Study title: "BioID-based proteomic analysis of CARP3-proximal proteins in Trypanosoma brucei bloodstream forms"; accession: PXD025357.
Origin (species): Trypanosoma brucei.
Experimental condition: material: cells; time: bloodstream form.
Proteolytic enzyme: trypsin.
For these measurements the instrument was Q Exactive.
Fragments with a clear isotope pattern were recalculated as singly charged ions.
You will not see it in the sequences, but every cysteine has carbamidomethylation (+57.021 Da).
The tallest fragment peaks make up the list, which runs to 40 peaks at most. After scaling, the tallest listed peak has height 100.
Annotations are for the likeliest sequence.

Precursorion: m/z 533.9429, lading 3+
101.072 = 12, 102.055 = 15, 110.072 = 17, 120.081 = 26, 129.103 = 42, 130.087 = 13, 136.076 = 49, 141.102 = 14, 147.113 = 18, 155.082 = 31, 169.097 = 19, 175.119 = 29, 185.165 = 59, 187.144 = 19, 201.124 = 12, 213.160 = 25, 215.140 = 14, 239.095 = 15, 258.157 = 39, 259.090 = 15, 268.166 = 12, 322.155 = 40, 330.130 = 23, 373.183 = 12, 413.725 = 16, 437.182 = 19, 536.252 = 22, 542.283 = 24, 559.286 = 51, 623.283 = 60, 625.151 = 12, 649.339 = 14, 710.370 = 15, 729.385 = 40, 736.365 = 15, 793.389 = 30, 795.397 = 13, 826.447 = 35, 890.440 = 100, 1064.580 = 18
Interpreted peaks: [(175.12, "y1 +R"), (322.16, "y2 +M[+15.9949]"), (437.18, "y3 +D"), (536.25, "y4 +V"), (623.28, "y5 +S"), (736.37, "y6 +L"), (793.39, "y7 +G"), (890.44, "y8 +P"), (213.16, "b2 +VI"), (542.28, "b5 +EEA"), (710.37, "b7 +PA"), (258.16, "y2-CH4SO"), (373.18, "y3-CH4SO"), (559.29, "y5-CH4SO"), (729.39, "y7-CH4SO"), (826.45, "y8-CH4SO"), (185.17, "a2"), (141.10, "internal AP-CO"), (155.08, "internal PG"), (169.10, "internal AP"), (201.12, "internal LS"), (259.09, "internal EE"), (268.17, "internal PGL"), (330.13, "internal EEA"), (102.06, "immonium E")]
Proposed peptide: VIEEAPAPGLSVDM[+15.9949]R
Match probability: 0.90
Formula: C68H114N18O24S
Monoisotopic mass: 1598.7974 Da
Precursor mass error: +5.9 ppm
Cleavages seen: 10 of 14
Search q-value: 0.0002
Protein match: 3-methylcrotonyl-CoA carboxylase, putative (Tb08.10K10.840, Q57YQ4)
Residues: 248-262
Protein's organism: Trypanosoma brucei
Stretches of unproven order: V1-I2, E3-A5, P6-A7